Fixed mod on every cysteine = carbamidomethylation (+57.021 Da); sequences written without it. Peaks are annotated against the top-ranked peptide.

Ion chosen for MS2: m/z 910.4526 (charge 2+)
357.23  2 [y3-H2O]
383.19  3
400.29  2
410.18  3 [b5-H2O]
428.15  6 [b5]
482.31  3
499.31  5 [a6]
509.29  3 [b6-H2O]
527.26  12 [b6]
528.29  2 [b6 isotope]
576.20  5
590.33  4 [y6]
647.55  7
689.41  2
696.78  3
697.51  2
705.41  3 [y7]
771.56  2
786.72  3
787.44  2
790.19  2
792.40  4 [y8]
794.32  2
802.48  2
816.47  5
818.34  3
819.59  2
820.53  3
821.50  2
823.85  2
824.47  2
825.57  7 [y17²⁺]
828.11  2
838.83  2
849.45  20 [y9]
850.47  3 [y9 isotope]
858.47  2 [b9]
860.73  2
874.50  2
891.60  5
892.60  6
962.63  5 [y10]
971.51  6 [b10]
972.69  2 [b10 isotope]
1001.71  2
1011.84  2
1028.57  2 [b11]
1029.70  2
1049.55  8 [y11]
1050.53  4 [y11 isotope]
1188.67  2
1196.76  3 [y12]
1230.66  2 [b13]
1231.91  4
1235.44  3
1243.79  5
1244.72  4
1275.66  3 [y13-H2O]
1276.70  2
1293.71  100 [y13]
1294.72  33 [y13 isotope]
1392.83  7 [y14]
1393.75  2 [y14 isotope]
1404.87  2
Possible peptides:
#1 VAAGEVPFSLGSDTGGSIR, probability 90%
Formula: C78H126N22O28; Theoretical neutral mass: 1818.9112 Da; Intensity explained: 71%; Cleavages seen: 10 of 18; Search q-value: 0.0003; Protein match: Glutamyl-tRNA(Gln) amidotransferase subunit A (gatA, O06491); Protein positions: 162-180; Species: Bacillus subtilis; Observed mass: 1818.891 Da; Cleavage: one end was not made by the enzyme

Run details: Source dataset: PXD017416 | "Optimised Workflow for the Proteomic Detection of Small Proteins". The analysed material came from Bacillus subtilis subsp. subtilis str. 168. Sample details: strain: 168 trp+; material: cells (intracellular proteins); extract: Arg-C digest; method: LTQ Orbitrap Elite, CID. Fragmentation was carried out by CID. Fragment tolerance: 0.5 m/z.